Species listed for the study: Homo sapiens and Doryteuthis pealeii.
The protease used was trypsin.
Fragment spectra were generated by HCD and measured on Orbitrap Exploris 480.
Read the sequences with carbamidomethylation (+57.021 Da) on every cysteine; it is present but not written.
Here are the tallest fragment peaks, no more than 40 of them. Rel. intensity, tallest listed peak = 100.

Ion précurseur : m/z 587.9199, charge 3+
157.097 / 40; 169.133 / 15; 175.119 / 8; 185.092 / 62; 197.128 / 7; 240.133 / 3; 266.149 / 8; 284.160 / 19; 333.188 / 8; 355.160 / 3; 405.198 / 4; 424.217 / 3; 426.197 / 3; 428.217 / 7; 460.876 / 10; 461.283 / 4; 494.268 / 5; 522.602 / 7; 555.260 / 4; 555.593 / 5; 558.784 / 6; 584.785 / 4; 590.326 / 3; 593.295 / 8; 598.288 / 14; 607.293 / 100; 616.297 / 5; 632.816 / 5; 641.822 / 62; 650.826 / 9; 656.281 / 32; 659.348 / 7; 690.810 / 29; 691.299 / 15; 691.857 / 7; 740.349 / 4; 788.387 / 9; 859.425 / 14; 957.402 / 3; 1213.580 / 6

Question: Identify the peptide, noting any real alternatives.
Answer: SPVPS[Phospho]EKAES[Phospho]EKSAR
How sure: confident, 99%
Other contenders: -

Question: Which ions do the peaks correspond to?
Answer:
157.097,a2
169.133,int. PV-CO
175.119,y1
185.092,b2
197.128,int. PV
266.149,b3-H2O
284.160,b3
333.188,y3
461.283,y4
494.268,y9-H3PO4²⁺
555.260,precursor-H3PO4³⁺
555.593,precursor-H3PO4³⁺ 13C
558.784,y10-H3PO4²⁺
590.326,y5
659.348,y6-H3PO4
690.810,y12-H3PO4²⁺
740.349,y13-H3PO4²⁺
788.387,y7-H3PO4
859.425,y8-H3PO4
957.402,y8

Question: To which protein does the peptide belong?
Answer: Neurofilament protein (NF220, Q25388, Doryteuthis pealeii), residues 921 to 935.

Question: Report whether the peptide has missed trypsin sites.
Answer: The count is 2, after K7 and K12.

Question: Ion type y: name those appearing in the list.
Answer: y1, y3, y4, y5 and y8.

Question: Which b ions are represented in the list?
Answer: b2 and b3.